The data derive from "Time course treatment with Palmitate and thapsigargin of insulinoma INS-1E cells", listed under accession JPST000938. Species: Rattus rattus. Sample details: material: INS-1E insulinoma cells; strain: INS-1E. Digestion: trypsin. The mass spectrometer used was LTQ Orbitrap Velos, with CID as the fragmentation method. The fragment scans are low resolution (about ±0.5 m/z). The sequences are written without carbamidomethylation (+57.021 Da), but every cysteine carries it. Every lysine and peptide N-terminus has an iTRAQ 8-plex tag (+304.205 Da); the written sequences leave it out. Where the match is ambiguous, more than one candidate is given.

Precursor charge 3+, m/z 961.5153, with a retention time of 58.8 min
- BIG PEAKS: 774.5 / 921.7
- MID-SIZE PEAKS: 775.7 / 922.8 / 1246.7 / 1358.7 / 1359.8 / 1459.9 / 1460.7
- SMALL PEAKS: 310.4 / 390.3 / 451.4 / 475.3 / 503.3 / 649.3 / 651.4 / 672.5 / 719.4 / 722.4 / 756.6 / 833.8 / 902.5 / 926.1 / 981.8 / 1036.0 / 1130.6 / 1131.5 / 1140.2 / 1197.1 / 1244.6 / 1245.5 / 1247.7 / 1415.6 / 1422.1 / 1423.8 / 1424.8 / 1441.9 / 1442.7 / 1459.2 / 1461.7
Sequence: FGYDDDLDLTPEYLFPLLK
Assignment confidence: high
Lower-ranked matches: none
Modifications: only the fixed ones
Molecular formula: C123[13C]14H204N26[15N]2O39
Monoisotopic mass: 2881.5251 Da
Error: -0.4 ppm
Neutral mass: 2881.524 Da
Fragment annotation:
774.5 → y4
921.7 → y5
775.7 → y4+i
1460.7 → b10+i
1358.7 → b9
1459.9 → b10
922.8 → y5+i
1359.8 → b9+i
1424.8 → y9+i
1423.8 → y9
1130.6 → b7
451.4 → y1
902.5 → b5
1131.5 → b7+i
1245.5 → b8
672.5 → b3
981.8 → b14²⁺
756.6 → y4-H2O